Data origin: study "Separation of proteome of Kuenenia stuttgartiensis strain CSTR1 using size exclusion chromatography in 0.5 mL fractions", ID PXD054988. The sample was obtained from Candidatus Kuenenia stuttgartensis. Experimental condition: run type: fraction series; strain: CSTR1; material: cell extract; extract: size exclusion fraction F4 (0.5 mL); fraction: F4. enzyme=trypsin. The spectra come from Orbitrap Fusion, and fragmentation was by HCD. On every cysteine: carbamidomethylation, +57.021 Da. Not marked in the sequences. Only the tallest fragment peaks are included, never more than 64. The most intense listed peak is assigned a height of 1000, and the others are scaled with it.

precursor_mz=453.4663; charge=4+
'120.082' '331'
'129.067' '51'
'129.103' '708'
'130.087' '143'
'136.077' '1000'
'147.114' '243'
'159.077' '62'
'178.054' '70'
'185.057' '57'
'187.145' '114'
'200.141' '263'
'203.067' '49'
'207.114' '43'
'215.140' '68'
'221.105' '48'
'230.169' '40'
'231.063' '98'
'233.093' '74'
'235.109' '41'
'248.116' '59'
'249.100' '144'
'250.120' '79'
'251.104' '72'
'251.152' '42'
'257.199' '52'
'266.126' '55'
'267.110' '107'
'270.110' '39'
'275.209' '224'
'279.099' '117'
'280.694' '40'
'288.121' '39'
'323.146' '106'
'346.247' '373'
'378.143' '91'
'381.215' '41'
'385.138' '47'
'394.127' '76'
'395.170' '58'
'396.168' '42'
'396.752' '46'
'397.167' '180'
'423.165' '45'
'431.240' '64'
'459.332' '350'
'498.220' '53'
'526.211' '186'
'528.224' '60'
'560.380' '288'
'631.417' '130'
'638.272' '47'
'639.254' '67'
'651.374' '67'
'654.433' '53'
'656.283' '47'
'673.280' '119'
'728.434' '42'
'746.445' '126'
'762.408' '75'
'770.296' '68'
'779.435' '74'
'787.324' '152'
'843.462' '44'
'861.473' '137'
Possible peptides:
1. MQHEFNYDDATLAKK: almost certain, 99%
Mods: none | Error: +0.3 ppm | Protein match: Formate--tetrahydrofolate ligase (ftsH, Q1PUK7) | Position in protein: 157-171 | Neutral mass: 1809.836 Da | Residues whose order the peaks leave open: M1-H3
Fragment matches:
120.08,imm. F
129.10,y1-H2O
130.09,y1-NH3
136.08,imm. Y
147.11,y1
187.15,int. TL-CO
200.14,int. AK
203.07,int. DD-CO
215.14,int. TL
230.17,y4++
231.06,int. DD
249.10,int. HE-H2O
251.10,int. YD-CO
257.20,y2-H2O
266.13,int. QH
267.11,int. HE
270.11,int. DAT-H2O
275.21,y2
279.10,int. YD
280.69,y5++
288.12,int. DAT
346.25,y3
394.13,int. YDD
395.17,int. QHE
397.17,b3
431.24,y8++
459.33,y4
498.22,a4
526.21,b4
528.22,int. HEFN
560.38,y5
631.42,y6
673.28,b5
728.43,y7-H2O
746.45,y7
770.30,b6-NH3
787.32,b6
843.46,y8-H2O
861.47,y8